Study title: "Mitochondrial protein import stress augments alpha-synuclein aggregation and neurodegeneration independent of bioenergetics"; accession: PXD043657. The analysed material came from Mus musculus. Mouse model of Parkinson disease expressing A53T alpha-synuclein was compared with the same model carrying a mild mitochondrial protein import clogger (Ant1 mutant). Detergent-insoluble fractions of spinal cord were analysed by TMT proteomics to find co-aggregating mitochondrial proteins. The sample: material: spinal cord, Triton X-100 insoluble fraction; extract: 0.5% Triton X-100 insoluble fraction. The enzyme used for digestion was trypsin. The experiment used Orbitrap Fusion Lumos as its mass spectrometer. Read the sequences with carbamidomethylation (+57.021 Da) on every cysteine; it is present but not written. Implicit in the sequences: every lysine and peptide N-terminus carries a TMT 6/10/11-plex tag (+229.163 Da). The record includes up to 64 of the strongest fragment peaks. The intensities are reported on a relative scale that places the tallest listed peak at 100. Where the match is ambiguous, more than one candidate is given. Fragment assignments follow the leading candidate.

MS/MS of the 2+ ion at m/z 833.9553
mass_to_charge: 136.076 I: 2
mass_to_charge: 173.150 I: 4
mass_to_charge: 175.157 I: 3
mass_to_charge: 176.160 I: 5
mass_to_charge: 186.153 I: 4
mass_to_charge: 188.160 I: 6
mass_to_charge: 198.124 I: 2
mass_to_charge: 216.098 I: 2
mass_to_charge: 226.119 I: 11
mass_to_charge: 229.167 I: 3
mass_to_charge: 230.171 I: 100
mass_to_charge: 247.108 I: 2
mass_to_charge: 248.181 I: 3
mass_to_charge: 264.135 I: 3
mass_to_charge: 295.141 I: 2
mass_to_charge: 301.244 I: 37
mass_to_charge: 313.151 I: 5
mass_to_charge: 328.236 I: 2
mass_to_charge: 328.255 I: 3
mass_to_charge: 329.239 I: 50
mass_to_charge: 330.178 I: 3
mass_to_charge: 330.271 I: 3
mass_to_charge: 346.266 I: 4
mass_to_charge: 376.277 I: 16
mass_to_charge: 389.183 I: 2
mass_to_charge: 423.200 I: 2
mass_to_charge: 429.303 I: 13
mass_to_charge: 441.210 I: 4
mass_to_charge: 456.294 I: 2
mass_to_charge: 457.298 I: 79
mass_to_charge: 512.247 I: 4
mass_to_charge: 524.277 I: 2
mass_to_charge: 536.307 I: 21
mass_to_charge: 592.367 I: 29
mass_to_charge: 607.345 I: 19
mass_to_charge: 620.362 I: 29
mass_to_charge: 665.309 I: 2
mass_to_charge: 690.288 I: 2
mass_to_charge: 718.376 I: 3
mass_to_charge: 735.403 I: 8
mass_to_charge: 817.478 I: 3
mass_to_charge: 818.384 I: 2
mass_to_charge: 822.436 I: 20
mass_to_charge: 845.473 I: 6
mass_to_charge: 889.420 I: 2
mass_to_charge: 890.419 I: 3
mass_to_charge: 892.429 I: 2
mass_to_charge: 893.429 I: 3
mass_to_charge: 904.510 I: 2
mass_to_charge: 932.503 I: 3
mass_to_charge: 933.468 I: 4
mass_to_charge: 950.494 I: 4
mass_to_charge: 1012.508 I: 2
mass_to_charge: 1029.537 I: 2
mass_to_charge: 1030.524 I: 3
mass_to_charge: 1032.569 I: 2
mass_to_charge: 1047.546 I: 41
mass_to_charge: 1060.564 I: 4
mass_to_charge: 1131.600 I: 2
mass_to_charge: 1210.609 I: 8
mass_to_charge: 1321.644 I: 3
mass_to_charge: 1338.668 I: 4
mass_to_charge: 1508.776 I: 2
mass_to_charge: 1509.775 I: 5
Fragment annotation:
- y1 +K, 376.277
- y2 +C, 536.307
- y3 +A, 607.345
- y4 +Q, 735.403
- y5 +S, 822.436
- y6 +Q, 950.494
- y7 +P, 1047.546
- y7²⁺, 524.277
- y8 +Y, 1210.609
- y9 +Q, 1338.668
- b1 +V, 329.239
- b2 +Q, 457.298
- b3 +Y, 620.362
- b5 +PQ, 845.473
- b6 +S, 932.503
- b7 +Q, 1060.564
- b8 +A, 1131.600
- y4-NH3, 718.376
- y6-NH3, 933.468
- y7-H2O, 1029.537
- y7-NH3, 1030.524
- y9-NH3, 1321.644
- a1, 301.244
- a2, 429.303
- a3, 592.367
- a5, 817.478
- a6, 904.510
- a7, 1032.569
- int PQ-CO, 198.124
- int QS, 216.098
- int PQ, 226.119
- int PQS-H2O, 295.141
- int PQS, 313.151
- int QYP, 389.183
- int PQSQ, 441.210
- int PQSQA, 512.247
- imm Y, 136.076
- whole tag, 230.171
Putative peptide: VQYPQSQACK
Match confidence: 0.99
Molecular formula: C67[13C]8H121N17[15N]2O21S | Error: +2.8 ppm | Matched intensity: 88% | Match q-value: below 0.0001 | Source protein: Cytoplasmic dynein 1 heavy chain 1 (Dync1h1, Q9JHU4) | Position in protein: 623-632 | Residues the ladder does not order: none